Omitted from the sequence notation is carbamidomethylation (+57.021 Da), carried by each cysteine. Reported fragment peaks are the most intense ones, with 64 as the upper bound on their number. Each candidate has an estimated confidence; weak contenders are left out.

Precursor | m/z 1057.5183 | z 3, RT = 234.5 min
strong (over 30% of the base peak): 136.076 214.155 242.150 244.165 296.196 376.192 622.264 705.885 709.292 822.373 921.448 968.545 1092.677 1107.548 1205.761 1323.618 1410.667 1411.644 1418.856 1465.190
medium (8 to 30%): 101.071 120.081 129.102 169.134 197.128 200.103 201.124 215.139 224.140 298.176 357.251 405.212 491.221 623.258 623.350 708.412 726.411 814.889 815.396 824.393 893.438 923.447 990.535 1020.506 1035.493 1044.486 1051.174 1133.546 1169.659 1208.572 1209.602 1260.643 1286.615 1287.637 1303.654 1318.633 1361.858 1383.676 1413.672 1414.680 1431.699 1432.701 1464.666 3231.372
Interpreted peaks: a_1 (101.071) | Imm-Y (136.076) | internal IS (201.124) | a_2 (214.155) | b_2-H2O (224.140) | b_2 (242.150) | y_3 (376.192) | b_3 (405.212) | y_4 (491.221) | y_5 (622.264) | y_6 (709.292) | b_13-H2O²⁺ (815.396) | y_7 (822.373) | b_13²⁺ (824.393) | y_8 (921.448) | y_9 (1020.506) | b_8-NH3 (1044.486) | y_10 (1107.548) | y_20²⁺ (1133.546) | y_11 (1208.572) | b_10-NH3 (1286.615) | b_10 (1303.654) | y_12 (1323.618) | y_24²⁺ (1383.676) | y_13 (1410.667) | b_11-H2O (1414.680) | b_11 (1432.701) | y_25²⁺ (1465.190)
Top hit: QLYEEEIRELQ[Deamidated]SQISDTSVVLSMDNSR 0.55; else QLYEEEIRELQSQ[Deamidated]ISDTSVVLSMDNSR 0.20; else QLYEEEIRELQSQISDTSVVLSMDNSR as its M+1 isotope 0.15
Source protein: Keratin, type II cytoskeletal 8 (KRT8, P05787); Location: 226-252; Protein's organism: Homo sapiens; Observed mass: 3169.533 Da

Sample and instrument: The sample was sourced from Homo sapiens. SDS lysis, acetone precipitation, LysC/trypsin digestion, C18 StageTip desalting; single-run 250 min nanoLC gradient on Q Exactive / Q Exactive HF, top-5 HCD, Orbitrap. Recorded for this sample: material: cell line; strain: SKOV3IP1. Protein digestion was performed with trypsin. MS/MS fragmentation: HCD.